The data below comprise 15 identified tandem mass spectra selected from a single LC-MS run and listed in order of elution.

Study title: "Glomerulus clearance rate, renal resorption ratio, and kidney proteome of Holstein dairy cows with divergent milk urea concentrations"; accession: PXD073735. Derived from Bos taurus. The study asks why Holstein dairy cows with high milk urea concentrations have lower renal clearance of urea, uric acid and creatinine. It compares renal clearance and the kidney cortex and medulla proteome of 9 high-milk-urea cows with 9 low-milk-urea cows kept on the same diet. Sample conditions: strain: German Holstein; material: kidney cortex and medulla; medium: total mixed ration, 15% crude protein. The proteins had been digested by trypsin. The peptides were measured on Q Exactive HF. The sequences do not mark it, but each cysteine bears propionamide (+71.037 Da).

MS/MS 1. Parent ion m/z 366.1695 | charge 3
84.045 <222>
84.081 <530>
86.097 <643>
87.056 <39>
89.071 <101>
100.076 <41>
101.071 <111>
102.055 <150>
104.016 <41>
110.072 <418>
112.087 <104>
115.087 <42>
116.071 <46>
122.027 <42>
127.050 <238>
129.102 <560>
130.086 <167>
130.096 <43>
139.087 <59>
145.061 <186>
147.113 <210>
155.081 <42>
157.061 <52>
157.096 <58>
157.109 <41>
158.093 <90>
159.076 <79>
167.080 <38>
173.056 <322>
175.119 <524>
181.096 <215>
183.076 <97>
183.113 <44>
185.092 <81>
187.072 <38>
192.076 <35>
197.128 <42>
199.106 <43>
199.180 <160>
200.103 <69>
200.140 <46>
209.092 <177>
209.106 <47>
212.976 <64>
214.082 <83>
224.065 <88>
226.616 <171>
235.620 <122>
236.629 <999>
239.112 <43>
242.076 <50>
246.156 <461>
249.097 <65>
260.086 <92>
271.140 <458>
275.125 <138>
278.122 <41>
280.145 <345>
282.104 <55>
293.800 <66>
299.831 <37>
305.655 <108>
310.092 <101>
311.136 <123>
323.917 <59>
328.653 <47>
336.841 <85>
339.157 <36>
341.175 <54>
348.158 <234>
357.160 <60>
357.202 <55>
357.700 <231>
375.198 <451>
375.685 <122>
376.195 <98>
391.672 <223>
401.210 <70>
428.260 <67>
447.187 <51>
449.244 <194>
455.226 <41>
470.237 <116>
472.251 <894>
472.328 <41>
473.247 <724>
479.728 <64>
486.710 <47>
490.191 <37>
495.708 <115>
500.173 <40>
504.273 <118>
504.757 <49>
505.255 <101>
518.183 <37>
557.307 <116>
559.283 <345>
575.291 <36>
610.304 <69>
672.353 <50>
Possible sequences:
  SGLGSQDTM[Oxidation]GK (90%)
Peak identities:
ion	m/z
y1+	147.113
y4++	226.616
y6++	348.158
y7++	391.672
b2+	145.061
y1-H2O+	129.102
y1-NH3+	130.086
y5-H2O++	275.125
b2-H2O+	127.050
Imm-Q-NH3	84.045
Imm-K-NH3	84.081
Imm-L/I	86.097
Imm-Q	101.071

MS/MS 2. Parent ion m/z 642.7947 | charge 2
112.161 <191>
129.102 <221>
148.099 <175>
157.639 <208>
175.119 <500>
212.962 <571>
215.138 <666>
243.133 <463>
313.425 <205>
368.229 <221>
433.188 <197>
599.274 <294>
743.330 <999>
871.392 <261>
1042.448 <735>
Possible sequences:
  LEGNQGSSSSYR (90%)
Peak identities:
ion	m/z
y1+	175.119
y7+	743.330
y8+	871.392
y10+	1042.448
b2+	243.133
b6+	599.274
a2+	215.138

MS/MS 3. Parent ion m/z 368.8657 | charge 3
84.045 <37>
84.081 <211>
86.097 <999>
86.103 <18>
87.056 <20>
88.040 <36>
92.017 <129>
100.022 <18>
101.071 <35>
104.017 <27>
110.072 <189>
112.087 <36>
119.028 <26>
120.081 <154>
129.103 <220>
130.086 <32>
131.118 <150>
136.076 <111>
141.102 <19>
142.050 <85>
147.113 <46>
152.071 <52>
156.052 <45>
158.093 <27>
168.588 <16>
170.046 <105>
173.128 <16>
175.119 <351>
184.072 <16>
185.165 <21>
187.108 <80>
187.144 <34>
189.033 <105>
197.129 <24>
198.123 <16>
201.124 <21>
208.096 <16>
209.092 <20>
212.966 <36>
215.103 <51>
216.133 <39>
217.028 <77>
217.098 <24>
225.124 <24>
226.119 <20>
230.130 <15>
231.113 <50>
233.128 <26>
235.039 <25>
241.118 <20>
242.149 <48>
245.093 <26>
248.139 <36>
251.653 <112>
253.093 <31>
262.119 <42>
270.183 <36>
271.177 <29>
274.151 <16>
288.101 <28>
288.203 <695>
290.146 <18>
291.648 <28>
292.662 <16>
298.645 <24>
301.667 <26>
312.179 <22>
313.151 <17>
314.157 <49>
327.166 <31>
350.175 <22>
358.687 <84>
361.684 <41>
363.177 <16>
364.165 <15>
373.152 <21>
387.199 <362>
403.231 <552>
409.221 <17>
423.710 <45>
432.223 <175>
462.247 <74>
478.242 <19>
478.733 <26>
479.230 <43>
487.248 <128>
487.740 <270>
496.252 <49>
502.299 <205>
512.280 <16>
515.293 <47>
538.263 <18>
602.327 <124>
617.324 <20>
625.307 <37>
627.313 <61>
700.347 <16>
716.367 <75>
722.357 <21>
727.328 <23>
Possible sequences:
  LQFNSKPDR (99%)
Peak identities:
ion	m/z
y1+	175.119
y2+	290.146
y3+	387.199
y4+	515.293
y5+	602.327
y5++	301.667
y6+	716.367
y6++	358.687
y7++	432.223
y8++	496.252
b2+	242.149
y1-NH3+	158.093
y5-H2O++	292.662
y6-NH3++	350.175
y7-NH3++	423.710
y8-H2O++	487.248
y8-NH3++	487.740
b2-NH3+	225.124
Imm-Q-NH3	84.045
Imm-K-NH3	84.081
Imm-L/I	86.097
Imm-N	87.056
Imm-D	88.040
Imm-Q	101.071
Imm-R-NH3	112.087
Imm-F	120.081

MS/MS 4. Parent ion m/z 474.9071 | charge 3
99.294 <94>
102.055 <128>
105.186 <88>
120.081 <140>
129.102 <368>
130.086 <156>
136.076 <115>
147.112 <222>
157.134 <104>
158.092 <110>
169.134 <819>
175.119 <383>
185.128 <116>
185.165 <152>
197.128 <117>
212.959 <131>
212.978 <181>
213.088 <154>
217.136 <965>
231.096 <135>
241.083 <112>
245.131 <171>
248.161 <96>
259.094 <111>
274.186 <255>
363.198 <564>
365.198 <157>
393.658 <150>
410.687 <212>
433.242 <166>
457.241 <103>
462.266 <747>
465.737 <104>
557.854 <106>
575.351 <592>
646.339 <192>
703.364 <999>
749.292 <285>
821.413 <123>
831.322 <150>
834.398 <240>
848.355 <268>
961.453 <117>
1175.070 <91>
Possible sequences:
  GNGPHDNGVIVSTR (90%)
Peak identities:
ion	m/z
y1+	175.119
y3+	363.198
y4+	462.266
y5+	575.351
b8+	749.292
b9+	848.355
b10+	961.453
y1-NH3+	158.092
b9-NH3+	831.322

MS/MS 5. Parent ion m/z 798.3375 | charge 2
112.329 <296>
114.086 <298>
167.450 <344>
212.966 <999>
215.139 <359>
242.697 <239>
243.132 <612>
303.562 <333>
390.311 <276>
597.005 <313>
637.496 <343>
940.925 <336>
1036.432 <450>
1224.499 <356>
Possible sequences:
  IEEGMDQINEDM[Oxidation]R (90%)
Peak identities:
ion	m/z
y8+	1036.432
y10+	1224.499
b2+	243.132
a2+	215.139

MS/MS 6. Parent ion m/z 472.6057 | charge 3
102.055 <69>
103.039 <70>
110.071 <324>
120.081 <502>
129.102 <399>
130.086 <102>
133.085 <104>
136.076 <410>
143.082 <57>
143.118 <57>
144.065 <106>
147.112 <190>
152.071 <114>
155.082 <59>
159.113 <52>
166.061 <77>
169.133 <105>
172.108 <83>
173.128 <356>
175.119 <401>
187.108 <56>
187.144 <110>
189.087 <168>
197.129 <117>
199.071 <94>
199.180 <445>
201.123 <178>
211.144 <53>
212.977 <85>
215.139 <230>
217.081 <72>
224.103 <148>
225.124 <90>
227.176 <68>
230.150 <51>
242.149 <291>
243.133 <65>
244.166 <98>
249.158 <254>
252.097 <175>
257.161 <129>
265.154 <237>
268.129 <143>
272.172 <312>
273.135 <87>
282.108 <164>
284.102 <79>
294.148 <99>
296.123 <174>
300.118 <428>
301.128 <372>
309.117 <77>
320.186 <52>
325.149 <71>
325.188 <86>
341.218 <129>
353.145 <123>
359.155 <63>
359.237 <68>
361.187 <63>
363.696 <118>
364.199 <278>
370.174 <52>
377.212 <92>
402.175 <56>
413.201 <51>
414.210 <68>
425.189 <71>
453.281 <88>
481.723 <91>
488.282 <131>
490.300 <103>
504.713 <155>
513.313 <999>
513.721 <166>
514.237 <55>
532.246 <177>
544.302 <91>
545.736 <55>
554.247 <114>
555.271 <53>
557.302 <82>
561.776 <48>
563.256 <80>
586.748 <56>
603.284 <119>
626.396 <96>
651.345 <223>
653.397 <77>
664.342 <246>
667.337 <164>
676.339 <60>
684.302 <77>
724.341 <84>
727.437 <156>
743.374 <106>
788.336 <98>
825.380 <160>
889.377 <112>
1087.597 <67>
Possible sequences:
  VTKPGGLVCLTTR (90%)
Peak identities:
ion	m/z
y1+	175.119
y3+	377.212
y4+	490.300
y5+	664.342
y10+	1087.597
y10++	544.302
b2+	201.123
b5++	242.149
b7+	653.397
a2+	173.128

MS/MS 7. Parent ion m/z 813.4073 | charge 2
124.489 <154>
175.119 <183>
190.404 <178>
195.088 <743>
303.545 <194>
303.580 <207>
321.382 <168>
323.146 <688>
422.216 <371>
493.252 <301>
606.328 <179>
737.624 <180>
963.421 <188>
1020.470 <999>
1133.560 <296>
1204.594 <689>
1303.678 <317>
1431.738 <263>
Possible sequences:
  GHQVALGLMESEQAR (90%)
Peak identities:
ion	m/z
y1+	175.119
y9+	1020.470
y10+	1133.560
y11+	1204.594
y12+	1303.678
y13+	1431.738
b2+	195.088
b3+	323.146
b4+	422.216
b5+	493.252
b6+	606.328

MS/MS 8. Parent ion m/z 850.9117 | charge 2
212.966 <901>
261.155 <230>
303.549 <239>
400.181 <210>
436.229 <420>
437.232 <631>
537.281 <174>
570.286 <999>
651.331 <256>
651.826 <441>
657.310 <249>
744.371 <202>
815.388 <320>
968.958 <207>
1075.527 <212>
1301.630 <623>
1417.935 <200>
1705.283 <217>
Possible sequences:
  SSGPAPEFLASSPPDNK (90%)
Peak identities:
ion	m/z
y2+	261.155
y5+	570.286
y6+	657.310
y8+	815.388
y10+	1075.527
y12+	1301.630
b5+	400.181

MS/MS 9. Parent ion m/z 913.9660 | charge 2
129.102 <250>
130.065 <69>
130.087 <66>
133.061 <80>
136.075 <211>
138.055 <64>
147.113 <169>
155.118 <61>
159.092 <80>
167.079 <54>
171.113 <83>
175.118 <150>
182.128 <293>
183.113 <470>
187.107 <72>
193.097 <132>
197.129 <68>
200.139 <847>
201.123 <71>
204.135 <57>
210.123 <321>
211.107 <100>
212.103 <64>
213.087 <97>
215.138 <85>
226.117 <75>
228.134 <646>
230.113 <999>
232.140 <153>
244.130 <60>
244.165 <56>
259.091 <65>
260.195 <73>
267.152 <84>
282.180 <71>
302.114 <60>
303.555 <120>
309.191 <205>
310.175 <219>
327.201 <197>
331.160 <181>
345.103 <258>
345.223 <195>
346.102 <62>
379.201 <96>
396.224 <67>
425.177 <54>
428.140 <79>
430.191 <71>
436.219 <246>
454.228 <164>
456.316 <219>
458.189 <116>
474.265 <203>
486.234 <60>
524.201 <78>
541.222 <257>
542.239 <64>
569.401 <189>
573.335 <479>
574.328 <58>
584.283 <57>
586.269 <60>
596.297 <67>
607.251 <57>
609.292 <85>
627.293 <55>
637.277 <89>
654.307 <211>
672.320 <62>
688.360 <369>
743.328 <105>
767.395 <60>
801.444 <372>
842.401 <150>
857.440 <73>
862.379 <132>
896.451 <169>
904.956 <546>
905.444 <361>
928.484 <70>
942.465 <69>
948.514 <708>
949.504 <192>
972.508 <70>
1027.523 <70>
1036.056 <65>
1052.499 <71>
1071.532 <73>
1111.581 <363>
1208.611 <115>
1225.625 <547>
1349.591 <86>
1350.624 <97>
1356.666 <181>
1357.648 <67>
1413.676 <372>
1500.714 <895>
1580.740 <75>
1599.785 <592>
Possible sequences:
  QVVSGMNYFLDVELGR (90%)
Peak identities:
ion	m/z
y1+	175.118
y2+	232.140
y3+	345.223
y4+	474.265
y5+	573.335
y6+	688.360
y7+	801.444
y8+	948.514
y9+	1111.581
y10+	1225.625
y11+	1356.666
y12+	1413.676
y13+	1500.714
y14+	1599.785
b2+	228.134
b3+	327.201
b2-H2O+	210.123
b2-NH3+	211.107
b3-H2O+	309.191
b3-NH3+	310.175
b4-H2O+	396.224
b5-NH3+	454.228
b6-H2O+	584.283
b8-NH3+	862.379
a2+	200.139
p-H2O++	904.956
p-NH3++	905.444
LG internal	171.113
VS internal	187.107
VSG-H2O internal	226.117
VSG internal	244.130
Imm-Y	136.075

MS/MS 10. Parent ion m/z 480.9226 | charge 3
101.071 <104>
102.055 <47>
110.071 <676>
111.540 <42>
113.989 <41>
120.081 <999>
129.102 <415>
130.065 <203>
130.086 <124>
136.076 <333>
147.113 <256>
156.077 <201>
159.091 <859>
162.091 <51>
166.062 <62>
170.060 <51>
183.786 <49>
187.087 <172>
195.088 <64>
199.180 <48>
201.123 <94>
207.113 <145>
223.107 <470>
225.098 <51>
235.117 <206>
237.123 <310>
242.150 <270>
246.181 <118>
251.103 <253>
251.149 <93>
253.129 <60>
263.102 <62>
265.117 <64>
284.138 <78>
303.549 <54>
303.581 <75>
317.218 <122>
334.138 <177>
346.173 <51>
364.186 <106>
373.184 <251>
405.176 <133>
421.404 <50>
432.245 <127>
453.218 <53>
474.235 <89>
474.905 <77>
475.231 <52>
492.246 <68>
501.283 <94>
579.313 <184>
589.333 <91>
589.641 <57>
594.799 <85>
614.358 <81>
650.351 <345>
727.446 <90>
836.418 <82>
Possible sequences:
  SYIQLWAFDAVK (99%)
Peak identities:
ion	m/z
y1+	147.113
y2+	246.181
y3+	317.218
y4+	432.245
y5+	579.313
y6+	650.351
b2+	251.103
b3+	364.186
b4+	492.246
y1-H2O+	129.102
y1-NH3+	130.086
b3-H2O+	346.173
b4-H2O+	474.235
a2+	223.107
IQ internal	242.150
FD internal	263.102
AFD internal	334.138
AFDA internal	405.176
Imm-Q	101.071
Imm-F	120.081
Imm-Y	136.076
Imm-W	159.091

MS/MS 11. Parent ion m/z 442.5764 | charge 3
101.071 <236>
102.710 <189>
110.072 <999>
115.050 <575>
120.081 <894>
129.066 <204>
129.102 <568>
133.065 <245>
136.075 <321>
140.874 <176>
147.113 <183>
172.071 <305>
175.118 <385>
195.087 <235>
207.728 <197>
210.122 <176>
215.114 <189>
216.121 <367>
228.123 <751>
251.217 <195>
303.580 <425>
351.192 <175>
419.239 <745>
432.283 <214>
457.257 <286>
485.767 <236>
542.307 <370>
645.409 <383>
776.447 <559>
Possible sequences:
  GGGAIGHMLLPFR (99%)
Peak identities:
ion	m/z
y1+	175.118
y3+	419.239
y3++	210.122
y5+	645.409
y6+	776.447
y7++	457.257
y8++	485.767
y9++	542.307
b2+	115.050
b3+	172.071
GA-CO internal	101.071
GA internal	129.066
GH internal	195.087
Imm-H	110.072
Imm-F	120.081

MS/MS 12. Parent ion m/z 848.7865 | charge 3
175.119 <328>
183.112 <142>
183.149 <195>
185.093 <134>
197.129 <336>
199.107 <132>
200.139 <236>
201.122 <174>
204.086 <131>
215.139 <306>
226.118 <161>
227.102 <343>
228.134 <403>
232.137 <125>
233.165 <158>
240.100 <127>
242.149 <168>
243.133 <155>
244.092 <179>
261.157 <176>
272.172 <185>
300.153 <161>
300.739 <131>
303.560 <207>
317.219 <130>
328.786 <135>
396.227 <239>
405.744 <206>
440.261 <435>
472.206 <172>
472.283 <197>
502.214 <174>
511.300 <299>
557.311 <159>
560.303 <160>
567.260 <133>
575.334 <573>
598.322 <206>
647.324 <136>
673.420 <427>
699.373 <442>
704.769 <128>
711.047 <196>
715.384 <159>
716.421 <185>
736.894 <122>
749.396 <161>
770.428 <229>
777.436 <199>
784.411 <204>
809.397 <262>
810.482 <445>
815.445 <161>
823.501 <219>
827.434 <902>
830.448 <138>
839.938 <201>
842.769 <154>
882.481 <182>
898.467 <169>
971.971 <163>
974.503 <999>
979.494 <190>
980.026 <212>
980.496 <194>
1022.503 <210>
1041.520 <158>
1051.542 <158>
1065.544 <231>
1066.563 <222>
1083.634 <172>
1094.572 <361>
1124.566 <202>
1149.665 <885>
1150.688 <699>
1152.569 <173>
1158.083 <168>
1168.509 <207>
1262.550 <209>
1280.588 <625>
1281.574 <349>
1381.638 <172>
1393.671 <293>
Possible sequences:
  KIPAGAVSVFLGDTDVFGATSAPAPR (90%)
Peak identities:
ion	m/z
y1+	175.119
y2+	272.172
y4+	440.261
y5+	511.300
y6+	598.322
y7+	699.373
y9+	827.434
y10+	974.503
b9+	823.501
b4-NH3++	197.129
b6-NH3++	261.157
PAG internal	226.118
GAV internal	228.134

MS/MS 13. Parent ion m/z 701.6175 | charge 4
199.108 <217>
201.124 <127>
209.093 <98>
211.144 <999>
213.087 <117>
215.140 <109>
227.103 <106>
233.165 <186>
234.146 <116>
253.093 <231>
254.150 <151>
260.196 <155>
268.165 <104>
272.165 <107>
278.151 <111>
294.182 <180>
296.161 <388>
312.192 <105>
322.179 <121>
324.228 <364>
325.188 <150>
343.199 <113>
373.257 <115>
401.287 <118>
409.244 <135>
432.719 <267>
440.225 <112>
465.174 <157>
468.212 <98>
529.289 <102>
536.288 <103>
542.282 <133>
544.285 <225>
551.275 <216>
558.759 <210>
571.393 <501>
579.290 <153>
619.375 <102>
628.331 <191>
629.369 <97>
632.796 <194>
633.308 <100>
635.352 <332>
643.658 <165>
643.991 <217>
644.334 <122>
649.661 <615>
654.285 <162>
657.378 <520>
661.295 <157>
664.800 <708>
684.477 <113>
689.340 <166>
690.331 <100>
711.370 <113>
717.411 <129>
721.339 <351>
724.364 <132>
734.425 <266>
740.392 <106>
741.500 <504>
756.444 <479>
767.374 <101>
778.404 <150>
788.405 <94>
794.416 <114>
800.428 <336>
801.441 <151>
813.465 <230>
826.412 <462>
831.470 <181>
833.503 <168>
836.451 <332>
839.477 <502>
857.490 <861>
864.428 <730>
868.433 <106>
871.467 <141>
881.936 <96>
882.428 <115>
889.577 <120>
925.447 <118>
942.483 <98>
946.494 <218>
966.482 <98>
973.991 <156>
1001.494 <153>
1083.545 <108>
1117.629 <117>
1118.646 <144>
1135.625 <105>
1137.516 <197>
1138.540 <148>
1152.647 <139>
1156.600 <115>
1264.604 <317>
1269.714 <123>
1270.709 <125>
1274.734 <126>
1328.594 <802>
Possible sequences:
  KAGWTIVTPPTPIIPDDHPLWM[Oxidation]SSK (99%)
Peak identities:
ion	m/z
y2+	234.146
y4+	468.212
y5+	654.285
y6+	767.374
y7+	864.428
y7++	432.719
y8+	1001.494
y9++	558.759
y11+	1328.594
y11++	664.800
y12++	721.339
y14++	826.412
y14+++	551.275
y16++	925.447
y17++	973.991
y17+++	649.661
b5+	544.285
b6+	657.378
b7+	756.444
b8+	857.490
b11+	1152.647
y7-CH4SO+	800.428
y12-CH4SO++	689.340
y14-CH4SO++	794.416
y15-NH3++	868.433
b8-H2O+	839.477
b11-NH3+	1135.625
TPP-H2O internal	278.151
TPI-H2O internal	294.182
TPP internal	296.161
TPI internal	312.192
PII internal	324.228
PTPI internal	409.244
PDDH internal	465.174
Probably mixed in: GLTAVSNNAGVDNFGLGLLLR (3+, m/z 701.05): b4+ 343.199, y3+ 401.287, y5+ 571.393, y6+ 684.477, y7+ 741.500, y10+ 1117.629

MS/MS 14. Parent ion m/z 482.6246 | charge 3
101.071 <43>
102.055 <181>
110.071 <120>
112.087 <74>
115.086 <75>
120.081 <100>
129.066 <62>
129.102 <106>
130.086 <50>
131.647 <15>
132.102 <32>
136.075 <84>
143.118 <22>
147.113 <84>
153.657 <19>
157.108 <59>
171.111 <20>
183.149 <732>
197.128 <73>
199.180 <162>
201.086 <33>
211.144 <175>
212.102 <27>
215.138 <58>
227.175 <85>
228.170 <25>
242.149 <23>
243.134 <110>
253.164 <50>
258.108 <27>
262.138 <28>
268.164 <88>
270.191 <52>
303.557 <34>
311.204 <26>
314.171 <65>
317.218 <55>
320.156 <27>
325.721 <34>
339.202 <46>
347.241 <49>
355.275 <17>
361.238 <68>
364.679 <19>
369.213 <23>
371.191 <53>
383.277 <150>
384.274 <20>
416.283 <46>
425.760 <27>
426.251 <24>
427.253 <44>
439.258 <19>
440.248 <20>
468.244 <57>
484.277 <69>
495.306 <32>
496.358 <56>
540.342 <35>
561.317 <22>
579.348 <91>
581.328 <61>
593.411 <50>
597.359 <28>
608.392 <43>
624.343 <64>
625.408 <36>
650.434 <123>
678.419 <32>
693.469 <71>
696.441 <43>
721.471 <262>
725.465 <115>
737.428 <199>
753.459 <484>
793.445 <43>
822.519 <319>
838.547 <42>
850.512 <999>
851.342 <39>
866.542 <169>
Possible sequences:
  LLIEALDVYVGIK (90%)
Peak identities:
ion	m/z
y1+	147.113
y3+	317.218
y4+	416.283
y5+	579.348
y6+	678.419
y7+	793.445
b2+	227.175
b5+	540.342
y1-H2O+	129.102
y1-NH3+	130.086
a2+	199.180
Imm-E	102.055
Imm-Y	136.075

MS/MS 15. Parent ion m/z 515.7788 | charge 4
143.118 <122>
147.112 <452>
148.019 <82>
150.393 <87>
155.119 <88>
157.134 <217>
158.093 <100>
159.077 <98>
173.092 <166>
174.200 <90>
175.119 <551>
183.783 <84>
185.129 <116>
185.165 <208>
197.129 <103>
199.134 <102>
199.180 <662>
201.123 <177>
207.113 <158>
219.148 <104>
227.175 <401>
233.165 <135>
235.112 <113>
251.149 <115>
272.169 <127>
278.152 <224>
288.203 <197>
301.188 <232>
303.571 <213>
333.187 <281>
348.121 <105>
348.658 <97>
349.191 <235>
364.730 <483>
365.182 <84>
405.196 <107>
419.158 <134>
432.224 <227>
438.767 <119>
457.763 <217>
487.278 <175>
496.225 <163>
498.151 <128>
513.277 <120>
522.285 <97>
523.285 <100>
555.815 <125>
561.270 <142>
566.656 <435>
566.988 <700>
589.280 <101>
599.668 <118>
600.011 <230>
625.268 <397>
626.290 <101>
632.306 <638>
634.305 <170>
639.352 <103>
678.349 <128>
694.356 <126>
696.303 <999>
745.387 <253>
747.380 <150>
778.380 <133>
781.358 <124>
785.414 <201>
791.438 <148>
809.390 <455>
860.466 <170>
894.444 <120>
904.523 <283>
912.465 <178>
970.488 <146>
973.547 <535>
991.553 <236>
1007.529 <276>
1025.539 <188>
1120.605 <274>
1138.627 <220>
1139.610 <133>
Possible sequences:
  LLIEHQGISFLLAEM[Oxidation]AMK (95%)
Peak identities:
ion	m/z
y1+	147.112
y2+	278.152
y3+	349.191
y4+	496.225
y5+	625.268
y6+	696.303
y6++	348.658
y7+	809.390
y7++	405.196
b2+	227.175
b7+	791.438
b8+	904.523
b9+	991.553
b10+	1138.627
y4-CH4SO+	432.224
y5-CH4SO+	561.270
y6-CH4SO+	632.306
y7-CH4SO+	745.387
b9-H2O+	973.547
b9-H2O++	487.278
b10-H2O+	1120.605
a2+	199.180
AEM[Oxidation] internal	348.121
AEM[Oxidation]A internal	419.158